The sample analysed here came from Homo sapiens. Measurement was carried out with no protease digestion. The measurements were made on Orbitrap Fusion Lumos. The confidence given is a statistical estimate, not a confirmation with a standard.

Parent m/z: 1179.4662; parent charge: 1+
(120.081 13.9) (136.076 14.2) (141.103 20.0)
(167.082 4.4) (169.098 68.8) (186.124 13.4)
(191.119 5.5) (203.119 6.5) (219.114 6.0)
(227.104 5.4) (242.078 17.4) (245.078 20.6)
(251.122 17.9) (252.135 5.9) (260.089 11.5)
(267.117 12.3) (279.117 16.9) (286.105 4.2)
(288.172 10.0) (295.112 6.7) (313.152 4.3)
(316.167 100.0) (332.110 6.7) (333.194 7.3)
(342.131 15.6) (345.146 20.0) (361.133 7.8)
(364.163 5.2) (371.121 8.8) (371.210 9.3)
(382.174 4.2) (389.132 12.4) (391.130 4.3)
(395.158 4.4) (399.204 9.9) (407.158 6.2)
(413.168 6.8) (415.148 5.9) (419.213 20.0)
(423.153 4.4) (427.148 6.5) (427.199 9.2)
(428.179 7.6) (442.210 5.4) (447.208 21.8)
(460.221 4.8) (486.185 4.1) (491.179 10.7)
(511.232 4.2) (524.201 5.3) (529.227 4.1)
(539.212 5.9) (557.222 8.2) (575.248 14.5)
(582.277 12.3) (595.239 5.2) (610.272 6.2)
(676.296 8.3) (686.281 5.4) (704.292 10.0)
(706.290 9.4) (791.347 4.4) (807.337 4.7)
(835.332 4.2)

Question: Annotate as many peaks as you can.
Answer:
120.081	F immonium
136.076	Y immonium
260.089	b3
345.146	y2
389.132	b4
486.185	b5
529.227	a6
539.212	b6-18
557.222	b6
676.296	a7
686.281	b7-18
704.292	b7
791.347	y6
807.337	a8
835.332	b8

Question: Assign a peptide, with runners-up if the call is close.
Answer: {"GSDEPAFMYY": "99%"}